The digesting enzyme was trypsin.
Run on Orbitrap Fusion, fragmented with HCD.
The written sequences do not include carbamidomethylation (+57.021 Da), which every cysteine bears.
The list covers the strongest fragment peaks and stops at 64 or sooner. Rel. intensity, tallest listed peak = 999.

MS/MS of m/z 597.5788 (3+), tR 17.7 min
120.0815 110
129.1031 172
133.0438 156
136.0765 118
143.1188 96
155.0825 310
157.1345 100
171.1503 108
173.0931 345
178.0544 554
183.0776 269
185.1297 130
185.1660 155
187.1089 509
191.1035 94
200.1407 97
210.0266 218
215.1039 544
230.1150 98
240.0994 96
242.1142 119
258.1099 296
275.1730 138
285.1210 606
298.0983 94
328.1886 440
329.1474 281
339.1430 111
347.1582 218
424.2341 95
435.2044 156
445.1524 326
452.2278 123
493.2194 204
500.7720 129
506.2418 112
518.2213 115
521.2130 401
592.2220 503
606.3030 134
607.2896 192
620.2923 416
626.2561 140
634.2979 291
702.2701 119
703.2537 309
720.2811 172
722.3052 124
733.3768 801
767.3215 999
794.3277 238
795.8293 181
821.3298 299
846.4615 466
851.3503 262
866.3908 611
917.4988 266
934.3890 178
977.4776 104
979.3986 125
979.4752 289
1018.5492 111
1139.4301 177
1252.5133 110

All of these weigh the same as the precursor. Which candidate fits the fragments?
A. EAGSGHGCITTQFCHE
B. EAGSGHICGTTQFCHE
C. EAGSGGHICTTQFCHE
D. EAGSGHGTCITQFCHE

The peptide is EAGSGHICGTTQFCHE (B). Matched b and y ions per candidate: 9 for A, 11 for B, 8 for C and 9 for D.

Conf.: 99%
Assigned peaks: 767.3215 (y13²⁺), 285.1210 (y2), 592.2220 (y4), 521.2130 (b6-H2O), 173.0931 (a2), 445.1524 (y3), 703.2537 (y5-NH3), 821.3298 (y6), 258.1099 (b3), 634.2979 (b7-H2O), 183.0776 (b2-H2O), 851.3503 (b9-H2O), 794.3277 (b8-H2O), 795.8293 (y14²⁺), 1139.4301 (y9), 720.2811 (y5), 133.0438 (immonium C(cam)), 979.3986 (y8), 702.2701 (y5-H2O), 339.1430 (internal GSGH), 120.0815 (immonium F), 1252.5133 (y10), 230.1150 (a3), 240.0994 (b3-H2O)